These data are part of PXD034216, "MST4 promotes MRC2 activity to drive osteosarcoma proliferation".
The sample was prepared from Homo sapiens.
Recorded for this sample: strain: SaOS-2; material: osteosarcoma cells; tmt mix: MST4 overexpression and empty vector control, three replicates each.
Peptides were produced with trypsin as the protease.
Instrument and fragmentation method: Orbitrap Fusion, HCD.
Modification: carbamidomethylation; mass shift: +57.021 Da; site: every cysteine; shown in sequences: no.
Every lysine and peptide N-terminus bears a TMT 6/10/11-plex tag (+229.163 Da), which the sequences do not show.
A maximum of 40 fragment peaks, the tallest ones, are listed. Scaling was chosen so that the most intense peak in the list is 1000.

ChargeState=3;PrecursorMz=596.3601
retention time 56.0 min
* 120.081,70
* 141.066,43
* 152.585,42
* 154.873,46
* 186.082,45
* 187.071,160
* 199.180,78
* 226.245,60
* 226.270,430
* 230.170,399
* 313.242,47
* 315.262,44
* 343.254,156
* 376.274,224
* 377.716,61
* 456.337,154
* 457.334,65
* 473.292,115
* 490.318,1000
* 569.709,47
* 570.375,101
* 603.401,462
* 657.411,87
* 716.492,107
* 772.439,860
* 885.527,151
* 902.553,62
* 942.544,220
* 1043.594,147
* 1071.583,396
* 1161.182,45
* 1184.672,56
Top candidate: LLNSDLGELINK
Match confidence: 99%
Chemical formula: C74[13C]8H141N17[15N]2O24 | Precursor error: -1.2 ppm | Share of listed intensity explained: 82% | Backbone bonds with an ion: 11 of 11 | Measured neutral mass: 1786.058 Da
Fragment assignments:
* 120.081,70 (?)
* 141.066,43 (?)
* 152.585,42 (?)
* 154.873,46 (?)
* 186.082,45 (?)
* 187.071,160 (int(GE))
* 199.180,78 (?)
* 226.245,60 (?)
* 226.270,430 (?)
* 230.170,399 (intact tag)
* 313.242,47 (?)
* 315.262,44 (a1)
* 343.254,156 (b1)
* 376.274,224 (y1)
* 377.716,61 (?)
* 456.337,154 (b2)
* 457.334,65 (?)
* 473.292,115 (y2-NH3)
* 490.318,1000 (y2)
* 569.709,47 (?)
* 570.375,101 (b3)
* 603.401,462 (y3)
* 657.411,87 (b4)
* 716.492,107 (y4)
* 772.439,860 (b5)
* 885.527,151 (b6)
* 902.553,62 (y6)
* 942.544,220 (b7)
* 1043.594,147 (a8)
* 1071.583,396 (b8)
* 1161.182,45 (?)
* 1184.672,56 (b9)